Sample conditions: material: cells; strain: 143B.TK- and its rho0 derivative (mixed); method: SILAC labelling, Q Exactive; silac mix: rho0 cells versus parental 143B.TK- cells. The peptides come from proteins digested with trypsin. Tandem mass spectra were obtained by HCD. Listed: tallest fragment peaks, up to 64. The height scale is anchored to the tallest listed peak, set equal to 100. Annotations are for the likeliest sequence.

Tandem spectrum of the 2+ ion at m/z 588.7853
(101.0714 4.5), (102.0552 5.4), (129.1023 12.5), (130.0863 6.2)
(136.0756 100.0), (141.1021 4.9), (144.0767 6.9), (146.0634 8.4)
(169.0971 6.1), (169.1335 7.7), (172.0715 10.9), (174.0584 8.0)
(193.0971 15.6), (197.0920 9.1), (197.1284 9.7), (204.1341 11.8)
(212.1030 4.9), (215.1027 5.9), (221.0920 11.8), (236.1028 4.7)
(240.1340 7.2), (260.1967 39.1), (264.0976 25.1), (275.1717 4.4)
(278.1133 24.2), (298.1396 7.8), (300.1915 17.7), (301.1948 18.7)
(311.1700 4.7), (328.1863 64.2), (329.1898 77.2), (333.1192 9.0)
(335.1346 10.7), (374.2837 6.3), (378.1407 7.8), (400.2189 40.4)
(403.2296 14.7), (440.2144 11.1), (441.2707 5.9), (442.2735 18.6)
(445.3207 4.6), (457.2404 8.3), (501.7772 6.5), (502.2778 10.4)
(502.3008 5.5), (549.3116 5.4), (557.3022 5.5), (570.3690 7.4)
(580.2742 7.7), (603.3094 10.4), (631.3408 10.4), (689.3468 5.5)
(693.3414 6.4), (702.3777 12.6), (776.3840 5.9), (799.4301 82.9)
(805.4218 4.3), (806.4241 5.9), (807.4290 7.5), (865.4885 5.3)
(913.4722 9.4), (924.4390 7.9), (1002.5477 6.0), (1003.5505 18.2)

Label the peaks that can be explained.
mz,ion
204.1341,y2 +GK
275.1717,y3 +A
403.2296,y5 +GA
502.3008,y6 +V
631.3408,y7 +E
702.3777,y8 +A
799.4301,y9 +P
400.2189,y9(2+)
913.4722,y10 +N
457.2404,y10(2+)
264.0976,b2 +[Carbamyl]-GY
378.1407,b3 +N
129.1023,y1-H2O
130.0863,y1-NH3
236.1028,a2
580.2742,precursor-NH3(2+)
298.1396,int. PAE
102.0552,immonium E
136.0756,immonium Y

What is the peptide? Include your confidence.
[Carbamyl]-GYNPAEVGAAGK
ID confidence: secure

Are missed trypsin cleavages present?
There are none.

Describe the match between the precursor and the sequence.
The m/z should be 588.7858 in theory, so the error is -0.9 ppm.

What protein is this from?
Translation initiation factor eIF2B subunit epsilon (EIF2B5, Q13144), residues 482 to 493.

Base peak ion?
m/z 136.0756, ion immonium Y, the immonium ion of tyrosine.